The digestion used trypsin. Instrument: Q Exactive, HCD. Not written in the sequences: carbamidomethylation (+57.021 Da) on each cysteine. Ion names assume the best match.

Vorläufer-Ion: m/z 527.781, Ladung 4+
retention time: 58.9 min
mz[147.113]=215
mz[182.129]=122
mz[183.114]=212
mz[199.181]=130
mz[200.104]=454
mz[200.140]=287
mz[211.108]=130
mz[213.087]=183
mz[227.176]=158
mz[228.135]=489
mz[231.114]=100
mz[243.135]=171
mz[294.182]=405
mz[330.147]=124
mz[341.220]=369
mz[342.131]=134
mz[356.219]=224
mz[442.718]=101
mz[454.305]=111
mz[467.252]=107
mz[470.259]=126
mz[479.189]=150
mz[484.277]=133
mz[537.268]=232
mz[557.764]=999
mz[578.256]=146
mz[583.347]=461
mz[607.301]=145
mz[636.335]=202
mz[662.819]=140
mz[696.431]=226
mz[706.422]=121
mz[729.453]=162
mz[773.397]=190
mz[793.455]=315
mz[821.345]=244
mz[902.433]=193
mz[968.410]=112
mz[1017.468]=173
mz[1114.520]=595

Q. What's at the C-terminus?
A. K = lysine.

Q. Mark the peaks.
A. 147.113 [y1+], 294.182 [y2+], 537.268 [y4+], 636.335 [y5+], 773.397 [y6+], 902.433 [y7+], 1017.468 [y8+], 1114.520 [y9+], 557.764 [y9++], 607.301 [y10++], 228.135 [b2+], 341.220 [b3+], 454.305 [b4+], 583.347 [b5+], 696.431 [b6+], 442.718 [y7-H2O++], 662.819 [y11-NH3++], 211.108 [b2-NH3+], 200.140 [a2+], 199.181 [LL-CO internal], 200.104 [AQ internal], 213.087 [PD internal], 227.176 [LL internal], 243.135 [LE internal], 342.131 [PDE internal], 356.219 [LLE internal], 479.189 [PDEH internal], 484.277 [QLLE internal], 578.256 [PDEHV internal]

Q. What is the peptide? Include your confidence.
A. VQLLEIAQVPDEHVNEFK
How sure: near certain, 99%
Also possible: none

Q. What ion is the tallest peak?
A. m/z 557.764 is identified as y9++, representing the last 9 residues (PDEHVNEFK), charge 2+.

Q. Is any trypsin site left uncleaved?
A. None.